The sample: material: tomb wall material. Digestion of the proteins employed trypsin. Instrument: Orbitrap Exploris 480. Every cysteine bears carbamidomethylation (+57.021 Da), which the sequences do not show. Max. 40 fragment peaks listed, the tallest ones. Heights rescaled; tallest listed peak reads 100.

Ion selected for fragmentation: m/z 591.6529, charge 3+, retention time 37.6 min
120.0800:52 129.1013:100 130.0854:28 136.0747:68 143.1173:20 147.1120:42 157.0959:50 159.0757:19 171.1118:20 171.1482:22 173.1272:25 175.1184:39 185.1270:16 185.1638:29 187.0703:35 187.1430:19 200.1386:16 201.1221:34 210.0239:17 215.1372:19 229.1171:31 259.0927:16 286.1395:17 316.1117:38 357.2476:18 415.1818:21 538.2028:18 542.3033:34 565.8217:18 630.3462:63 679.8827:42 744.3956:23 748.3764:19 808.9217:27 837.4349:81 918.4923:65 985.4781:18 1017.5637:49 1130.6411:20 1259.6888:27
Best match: VGEEVEIVGIRETSQK
Certainty: 0.99
Calculated monoisotopic mass: 1771.9316 Da
Precursor error: +3.0 ppm
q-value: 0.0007
Observed mass: 1771.937 Da
Identified fragments:
mz,ion
147.1120,y1 +K
918.4923,y8
1017.5637,y9 +V
1130.6411,y10 +I
565.8217,y10^2
1259.6888,y11 +E
630.3462,y11^2
679.8827,y12^2 +V
744.3956,y13^2 +E
808.9217,y14^2 +E
837.4349,y15^2 +G
157.0959,b2 +VG
286.1395,b3 +E
415.1818,b4 +E
130.0854,y1-NH3
129.1013,a2
143.1173,internal GI-CO
159.0757,internal GE-CO
171.1118,internal GI
187.0703,internal GE
201.1221,internal EV-CO
229.1171,internal EV
259.0927,internal EE
316.1117,internal GEE